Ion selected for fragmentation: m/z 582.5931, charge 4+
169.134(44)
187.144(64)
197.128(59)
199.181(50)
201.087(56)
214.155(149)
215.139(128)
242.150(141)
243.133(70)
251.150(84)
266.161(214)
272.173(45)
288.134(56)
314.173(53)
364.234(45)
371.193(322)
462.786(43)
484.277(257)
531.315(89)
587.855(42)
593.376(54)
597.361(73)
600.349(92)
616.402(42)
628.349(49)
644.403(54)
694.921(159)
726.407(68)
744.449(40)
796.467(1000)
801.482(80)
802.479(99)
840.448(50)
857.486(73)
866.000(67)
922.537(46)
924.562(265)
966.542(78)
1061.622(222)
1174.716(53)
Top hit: [Carbamidomethyl]-IAELLENVTLIHKPVSLQPR 60%
Fragment matches:
169.134(44) = int PV-CO
187.144(64) = int TL-CO
197.128(59) = int PV
199.181(50) = unknown
201.087(56) = int AE
214.155(149) = a(2)+
215.139(128) = int TL
242.150(141) = b(2)+
243.133(70) = int EL
251.150(84) = int IH
266.161(214) = int HK
272.173(45) = y(2)+
288.134(56) = unknown
314.173(53) = int AEL
364.234(45) = int LIH
371.193(322) = b(3)+
462.786(43) = y(8)++
484.277(257) = b(4)+
531.315(89) = y(9)++
587.855(42) = y(10)++
593.376(54) = unknown
597.361(73) = b(5)+
600.349(92) = y(5)+
616.402(42) = unknown
628.349(49) = unknown
644.403(54) = y(11)++
694.921(159) = y(12)++
726.407(68) = b(6)+
744.449(40) = y(13)++
796.467(1000) = y(7)+
801.482(80) = y(14)++
802.479(99) = unknown
840.448(50) = b(7)+
857.486(73) = y(15)-NH3++
866.000(67) = y(15)++
922.537(46) = y(16)++
924.562(265) = y(8)+
966.542(78) = unknown
1061.622(222) = y(9)+
1174.716(53) = y(10)+

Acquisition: Species: Homo sapiens. Recorded for this sample: strain: HEK293T; material: cells; treatment: paclitaxel (mitotic arrest); time: mitosis; medium: DMEM with 10% fetal bovine serum; extract: anti-FLAG immunoprecipitation, in-gel digest. The protein sample was treated with trypsin for digestion. Spectra were acquired by HCD fragmentation; the instrument was Q Exactive HF.